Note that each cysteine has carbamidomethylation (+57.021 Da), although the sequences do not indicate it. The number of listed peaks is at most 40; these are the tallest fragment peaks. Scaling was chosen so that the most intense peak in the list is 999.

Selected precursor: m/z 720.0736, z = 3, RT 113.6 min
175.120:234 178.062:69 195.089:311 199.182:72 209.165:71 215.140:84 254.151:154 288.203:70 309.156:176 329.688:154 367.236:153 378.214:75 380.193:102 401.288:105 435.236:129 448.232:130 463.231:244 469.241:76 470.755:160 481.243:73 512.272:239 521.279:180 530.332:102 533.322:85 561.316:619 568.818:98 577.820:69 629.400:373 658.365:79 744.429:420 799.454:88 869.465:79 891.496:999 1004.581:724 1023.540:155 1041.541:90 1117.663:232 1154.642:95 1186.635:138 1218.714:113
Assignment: GHPGVIPPNATLIFDVELLR, 99%
PTMs: none
Molecular formula: C100H160N26O27
Theoretical neutral mass: 2157.1946 Da
Precursor error: +2.0 ppm
Intensity explained: 90%
Bond coverage: 16 of 19
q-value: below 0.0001
Protein: peptidylprolyl isomerase (733041, Q1HPH9)
Species: Bombyx mori
Order taken from the database: G1-H2, P3-V5
Peak labels:
175.120 234 y1
178.062 69 unknown
195.089 311 b2
199.182 72 unknown
209.165 71 unknown
215.140 84 internal TL
254.151 154 internal PGV
288.203 70 y2
309.156 176 internal PPN
329.688 154 b7^2
367.236 153 internal PGVI
378.214 75 b8^2
380.193 102 internal PPNA
401.288 105 y3
435.236 129 b9^2
448.232 130 b5
463.231 244 unknown
469.241 76 unknown
470.755 160 b10^2
481.243 73 internal PPNAT
512.272 239 b11-H2O^2
521.279 180 b11^2
530.332 102 y4
533.322 85 a6
561.316 619 b6
568.818 98 b12-H2O^2
577.820 69 b12^2
629.400 373 y5
658.365 79 b7
744.429 420 y6
799.454 88 y14^2
869.465 79 b9
891.496 999 y7
1004.581 724 y8
1023.540 155 b11-H2O
1041.541 90 unknown
1117.663 232 y9
1154.642 95 b12
1186.635 138 unknown
1218.714 113 y10

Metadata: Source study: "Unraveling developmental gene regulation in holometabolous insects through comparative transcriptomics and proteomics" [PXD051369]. organism=Bombyx mori. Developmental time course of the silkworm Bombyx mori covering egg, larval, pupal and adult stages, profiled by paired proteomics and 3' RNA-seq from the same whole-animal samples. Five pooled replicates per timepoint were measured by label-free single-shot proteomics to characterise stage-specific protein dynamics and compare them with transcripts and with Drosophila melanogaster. Recorded for this sample: material: whole animal; time: pupa, day 3 post-pupation; stage: pupa. The peptides come from proteins digested with trypsin. The spectra come from Orbitrap Exploris 480, and fragmentation was by HCD.